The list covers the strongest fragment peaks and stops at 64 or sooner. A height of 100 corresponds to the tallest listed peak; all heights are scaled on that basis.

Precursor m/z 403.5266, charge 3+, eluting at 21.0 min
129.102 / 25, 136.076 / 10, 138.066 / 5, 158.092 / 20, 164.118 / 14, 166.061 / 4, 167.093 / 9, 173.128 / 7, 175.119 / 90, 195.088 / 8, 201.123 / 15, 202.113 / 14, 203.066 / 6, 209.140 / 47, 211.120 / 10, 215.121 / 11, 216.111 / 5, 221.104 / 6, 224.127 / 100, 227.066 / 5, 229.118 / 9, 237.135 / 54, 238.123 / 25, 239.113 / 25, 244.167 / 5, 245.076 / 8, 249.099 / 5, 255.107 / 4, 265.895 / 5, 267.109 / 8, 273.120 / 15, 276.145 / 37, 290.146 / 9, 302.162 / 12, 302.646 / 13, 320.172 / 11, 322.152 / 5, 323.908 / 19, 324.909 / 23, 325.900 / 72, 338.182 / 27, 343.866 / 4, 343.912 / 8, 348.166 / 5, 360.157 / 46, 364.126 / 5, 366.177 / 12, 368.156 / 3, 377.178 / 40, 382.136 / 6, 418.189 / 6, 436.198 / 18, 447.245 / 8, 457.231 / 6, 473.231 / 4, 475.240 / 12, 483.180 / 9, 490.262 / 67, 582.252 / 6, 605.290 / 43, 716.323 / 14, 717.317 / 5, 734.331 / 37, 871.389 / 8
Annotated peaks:
158.092  y1-NH3
173.128  int. VT-CO
175.119  y1
201.123  int. VT
203.066  int. SD
209.140  a2
211.120  int. TH-CO
221.104  int. TH-H2O
227.066  int. ED-H2O
229.118  b4-H2O++
237.135  b2
238.123  b4++
239.113  int. TH
245.076  int. ED
249.099  int. HE-H2O
267.109  int. HE
273.120  y2-NH3
290.146  y2
302.646  b5++
320.172  b3-H2O
338.182  b3
360.157  b6++
364.126  int. HED-H2O
368.156  int. THE
377.178  y3
382.136  int. HED
436.198  y7++
447.245  a4
457.231  b4-H2O
473.231  y4-NH3
475.240  b4
483.180  int. THED
490.262  y4
605.290  y5
716.323  y6-H2O
734.331  y6
871.389  y7
Hits:
1) HVTHEDLSDR (almost certain)
PTMs: none | Formula: C49H77N17O19 | Calculated mass: 1207.5582 Da | Matched intensity: 63% | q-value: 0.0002 | Observed mass: 1207.558 Da | Order not shown by the fragments: H1-V2

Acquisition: Origin (species): Treponema denticola ATCC 35405. Sample details: strain: ATCC 35405. Proteins were digested with trypsin. Measured on Q Exactive.